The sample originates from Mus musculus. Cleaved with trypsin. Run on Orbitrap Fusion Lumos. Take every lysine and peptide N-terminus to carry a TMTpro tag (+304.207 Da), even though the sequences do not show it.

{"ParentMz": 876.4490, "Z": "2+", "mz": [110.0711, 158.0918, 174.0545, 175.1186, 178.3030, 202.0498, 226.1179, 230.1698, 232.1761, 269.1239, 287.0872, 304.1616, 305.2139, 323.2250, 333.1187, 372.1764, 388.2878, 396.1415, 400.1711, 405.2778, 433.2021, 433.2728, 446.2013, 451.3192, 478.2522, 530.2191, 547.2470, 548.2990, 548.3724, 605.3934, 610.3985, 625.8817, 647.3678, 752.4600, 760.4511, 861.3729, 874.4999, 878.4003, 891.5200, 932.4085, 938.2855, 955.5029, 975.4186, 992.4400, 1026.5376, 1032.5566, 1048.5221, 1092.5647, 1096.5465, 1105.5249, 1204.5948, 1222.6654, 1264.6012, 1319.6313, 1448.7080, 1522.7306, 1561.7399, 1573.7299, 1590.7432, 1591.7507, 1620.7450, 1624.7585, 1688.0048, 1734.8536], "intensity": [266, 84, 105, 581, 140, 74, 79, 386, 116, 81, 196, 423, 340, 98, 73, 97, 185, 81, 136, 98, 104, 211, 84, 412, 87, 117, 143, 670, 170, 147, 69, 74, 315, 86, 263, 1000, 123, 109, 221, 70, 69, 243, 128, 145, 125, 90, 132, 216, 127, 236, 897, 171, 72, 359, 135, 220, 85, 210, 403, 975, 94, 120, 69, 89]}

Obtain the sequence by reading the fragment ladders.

Taking the precursor at m/z 876.4490 with its charge of 2+, we get a neutral mass of 1750.883 Da.

We read the y series from the C-terminus, starting from water plus a proton (19.018):
y1 175.1186: +156.1008 = R
y2 304.1616: +129.0430 = E
y3 433.2021: +129.0405 = E
y4 547.2470: +114.0449 = N
y 878.4003: +331.1533 = unidentified residues
y 992.4400: +114.0397 = N
y 1105.5249: +113.0849 = L/I
y 1204.5948: +99.0699 = V
y 1319.6313: +115.0365 = D
Taking the last y ion from MH+ leaves 432.26 = Q with the terminal +304.21

b ions read from the N-terminal end; the starting point is a proton (1.007):
b1 433.2728: +432.2655 = Q with the terminal +304.21
b2 548.2990: +115.0262 = D
b3 647.3678: +99.0688 = V
b4 760.4511: +113.0833 = L/I
b5 874.4999: +114.0488 = N
b 1092.5647: +218.0648 = a gap consistent with A + M(+15.99), or M + S

Across the two ladders, b 1092.5647 to the complement of y 547.2470: 113.09 = L/I

From these steps alone: QDVLN<gap 218.0648>LNEER. Any L could be I.

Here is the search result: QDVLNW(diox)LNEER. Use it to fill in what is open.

W(diox) accounts for the 218.0648 gap (calc. 218.069).
Its calculated mass is 1750.881 Da, and the precursor gives 1750.883.

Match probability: 0.90
Assigned peaks: 861.37 y(6)-17, 1204.59 y(9), 548.30 b(2), 175.12 y(1), 304.16 y(2), 1319.63 y(10), 305.21 tag ion, 647.37 b(3), 760.45 b(4), 1105.52 y(8), 1092.56 b(6), 433.27 b(1), 992.44 y(7), 547.25 y(4), 975.42 y(7)-17, 874.50 b(5), 530.22 y(4)-17, 878.40 y(6), 433.20 y(3), 405.28 a(1), 158.09 y(1)-17, 446.20 LNW(diox) internal, 333.12 NW(diox) internal